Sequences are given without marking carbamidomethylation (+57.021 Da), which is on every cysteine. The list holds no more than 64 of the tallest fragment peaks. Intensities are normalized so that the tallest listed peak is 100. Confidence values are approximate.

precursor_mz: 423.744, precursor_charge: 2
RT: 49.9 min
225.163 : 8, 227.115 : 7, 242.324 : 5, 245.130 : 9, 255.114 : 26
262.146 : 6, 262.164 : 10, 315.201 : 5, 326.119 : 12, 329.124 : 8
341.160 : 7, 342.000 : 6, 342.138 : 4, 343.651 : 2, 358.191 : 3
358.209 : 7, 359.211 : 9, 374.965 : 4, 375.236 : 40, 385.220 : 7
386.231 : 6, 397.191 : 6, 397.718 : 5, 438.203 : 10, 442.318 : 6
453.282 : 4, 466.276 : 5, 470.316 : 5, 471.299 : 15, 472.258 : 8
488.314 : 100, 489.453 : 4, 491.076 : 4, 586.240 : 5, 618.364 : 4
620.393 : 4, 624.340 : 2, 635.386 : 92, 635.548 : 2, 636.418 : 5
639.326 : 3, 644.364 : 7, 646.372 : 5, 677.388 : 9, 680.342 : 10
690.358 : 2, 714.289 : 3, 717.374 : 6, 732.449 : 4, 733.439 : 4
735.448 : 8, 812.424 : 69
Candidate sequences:
#1 NPFLISR [almost certain]
Molecular formula: C39H63N11O10; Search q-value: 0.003
Fragment assignments: 375.236 (y3) | 488.314 (y4) | 635.386 (y5) | 732.449 (y6) | 472.258 (b4) | 358.209 (y3-NH3) | 470.316 (y4-H2O) | 471.299 (y4-NH3) | 618.364 (y5-NH3) | 341.160 (b3-H2O) | 245.130 (int PF)

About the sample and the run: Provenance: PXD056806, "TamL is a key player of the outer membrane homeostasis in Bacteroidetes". The biological source of the sample is Flavobacterium johnsoniae. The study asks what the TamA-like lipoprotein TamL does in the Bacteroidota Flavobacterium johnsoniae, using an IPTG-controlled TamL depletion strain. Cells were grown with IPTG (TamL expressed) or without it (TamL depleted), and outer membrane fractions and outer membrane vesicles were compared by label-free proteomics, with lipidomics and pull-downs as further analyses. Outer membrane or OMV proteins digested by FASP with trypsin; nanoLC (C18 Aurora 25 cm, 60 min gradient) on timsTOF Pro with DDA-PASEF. The sample: medium: CYE medium. Digestion enzyme: trypsin. Mass spectrometer used: timsTOF Pro.